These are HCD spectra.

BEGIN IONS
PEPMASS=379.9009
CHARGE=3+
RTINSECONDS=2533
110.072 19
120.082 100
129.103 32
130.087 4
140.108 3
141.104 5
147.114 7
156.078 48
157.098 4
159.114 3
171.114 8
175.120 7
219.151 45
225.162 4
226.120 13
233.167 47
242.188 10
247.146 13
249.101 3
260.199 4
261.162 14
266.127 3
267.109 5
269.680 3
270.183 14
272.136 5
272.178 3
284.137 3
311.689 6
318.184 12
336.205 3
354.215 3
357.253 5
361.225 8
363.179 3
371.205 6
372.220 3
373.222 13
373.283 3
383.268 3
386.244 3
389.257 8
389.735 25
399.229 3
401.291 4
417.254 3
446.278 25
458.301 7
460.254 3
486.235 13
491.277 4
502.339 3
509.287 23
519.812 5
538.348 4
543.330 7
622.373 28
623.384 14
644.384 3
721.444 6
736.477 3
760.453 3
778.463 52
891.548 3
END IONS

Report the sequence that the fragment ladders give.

Precursor: m/z 379.9009; charge: 3+; neutral mass: 1136.681 Da.

y ions read from the C-terminal end; the starting point is water plus a proton (19.018):
y1 156.078: +137.060 = H
y2 284.137: +128.059 = Q
y4 509.287: +225.150 = a gap consistent with K + P
y5 622.373: +113.086 = L/I
y6 721.444: +99.071 = V
y7 778.463: +57.019 = G
y8 891.548: +113.085 = L/I
From the last y ion to the whole peptide (MH+): 246.14 = a gap consistent with F + V

For the b series, read from the N-terminus and start from a proton (1.007):
b2 247.146: +246.139 = a gap consistent with F + V
b4 417.254: +170.108 = a gap consistent with A + V, or G + L/I

Reading, N- to C-terminus: (246.139 Da)LGVL(225.150 Da)QH (unresolved stretches are given as masses). L is written for L/I.

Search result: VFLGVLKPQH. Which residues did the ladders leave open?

246.139 = VF (calculated 246.137)
225.150 = KP (calculated 225.148)
The peptide's calculated mass is 1136.671 Da.

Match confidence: confident, 99%
Peak identities: {"immonium F": 120.082, "y7": 778.463, "y1": 156.078, "int. FL-CO": 233.167, "a2": 219.151, "int. GV-CO": 129.103, "y5": 622.373, "y7++": 389.735, "y8++": 446.278, "y4": 509.287, "immonium H": 110.072, "int. LGV": 270.183, "int. FL": 261.162, "b2": 247.146, "int. PQ": 226.120, "int. FLG": 318.184, "int. LK": 242.188, "int. LG": 171.114, "y6++": 361.225, "a4": 389.257, "y5++": 311.689, "y6": 721.444, "y9++": 519.812, "y2-NH3": 267.109, "int. GV": 157.098, "y4-H2O": 491.277, "y3-H2O": 363.179, "int. LGVL": 383.268, "b4": 417.254, "y8": 891.548, "int. KPQ": 354.215, "y2-H2O": 266.127, "y2": 284.137}